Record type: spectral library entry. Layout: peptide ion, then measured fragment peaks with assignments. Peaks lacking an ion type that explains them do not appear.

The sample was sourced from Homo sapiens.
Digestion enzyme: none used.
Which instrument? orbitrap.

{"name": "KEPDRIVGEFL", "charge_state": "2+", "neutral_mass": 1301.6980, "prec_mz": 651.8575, "peaks": [[101.108, 1, "a1"], [102.055, 1, "imm E"], [120.081, 12, "imm F"], [132.102, 5, "y1"], [187.072, 1, "int. GE"], [240.134, 22, "b2-H2O"], [241.118, 2, "b2-NH3"], [258.145, 5, "b2"], [279.170, 10, "y2"], [334.140, 2, "int. GEF"], [419.743, 1, "b7²⁺"], [470.224, 1, "b4"], [504.262, 1, "b9-NH3²⁺"], [577.800, 1, "b10-NH3²⁺"], [581.341, 2, "int. PDRIV"], [739.411, 2, "b6"], [833.488, 4, "y7"], [838.478, 5, "b7"], [895.495, 1, "b8"], [948.512, 1, "y8"], [1007.515, 2, "b9-NH3"], [1024.541, 25, "b9"], [1027.559, 1, "y9-H2O"], [1045.567, 100, "y9"], [1143.615, 8, "a10"], [1156.595, 3, "y10-H2O"], [1171.609, 18, "b10"], [1174.609, 18, "y10"], [1302.704, 56, "prec"]]}
Match confidence: 99%

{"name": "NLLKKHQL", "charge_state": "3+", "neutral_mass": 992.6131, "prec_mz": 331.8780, "peaks": [[84.045, 6, "imm Q-NH3"], [84.081, 8, "imm K-NH3"], [86.097, 100, "imm L/I"], [87.056, 15, "a1"], [101.071, 4, "imm Q"], [110.072, 7, "imm H"], [132.102, 10, "y1"], [200.139, 16, "a2"], [242.150, 8, "y2-H2O"], [243.135, 6, "y2-NH3"], [260.161, 4, "y2"], [327.209, 10, "y5²⁺"], [397.221, 11, "y3"], [525.313, 6, "y4"], [653.409, 11, "y5"], [766.493, 49, "y6"], [879.576, 20, "y7"]]}
Match confidence: 99%